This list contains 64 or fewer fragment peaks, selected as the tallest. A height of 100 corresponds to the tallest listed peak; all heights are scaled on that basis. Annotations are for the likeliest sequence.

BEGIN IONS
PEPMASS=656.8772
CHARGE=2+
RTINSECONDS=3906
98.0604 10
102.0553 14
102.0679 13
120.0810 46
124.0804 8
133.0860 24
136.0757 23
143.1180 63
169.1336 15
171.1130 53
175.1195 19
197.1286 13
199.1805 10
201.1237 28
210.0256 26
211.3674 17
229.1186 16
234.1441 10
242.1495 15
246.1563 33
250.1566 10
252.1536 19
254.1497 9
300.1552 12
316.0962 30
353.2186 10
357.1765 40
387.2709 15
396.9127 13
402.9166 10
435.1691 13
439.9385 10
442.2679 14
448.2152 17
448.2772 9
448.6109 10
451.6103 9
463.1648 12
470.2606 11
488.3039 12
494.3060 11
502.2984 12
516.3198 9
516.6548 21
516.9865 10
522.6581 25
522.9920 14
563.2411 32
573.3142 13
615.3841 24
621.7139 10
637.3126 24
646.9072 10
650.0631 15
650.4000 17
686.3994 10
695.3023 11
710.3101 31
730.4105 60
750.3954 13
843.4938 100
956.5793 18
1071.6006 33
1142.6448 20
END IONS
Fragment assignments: 175.1195 y1, 387.2709 y3, 502.2984 y4, 615.3841 y5, 730.4105 y6, 843.4938 y7, 956.5793 y8, 1071.6006 y9, 1142.6448 y10, 171.1130 b2, 242.1495 b3, 357.1765 b4, 470.2606 b5, 143.1180 a2, 442.2679 a5, 300.1552 int(LAD)
What it could be:
  GLADIIDLDVIR | confident
Chemical formula: C58H101N15O19
Share of listed intensity explained: 40%
Bonds covered: 9 of 11
Protein's organism: Synechocystis sp.
Observed mass: 1311.740 Da
Specificity: one end was not made by the enzyme

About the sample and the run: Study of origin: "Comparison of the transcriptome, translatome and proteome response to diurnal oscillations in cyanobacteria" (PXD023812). The specimen is from Synechocystis sp. PCC 6803 substr. GT-I. Peptides were produced with trypsin as the protease. The fragmentation method was HCD, and the measurements were made on Q Exactive HF.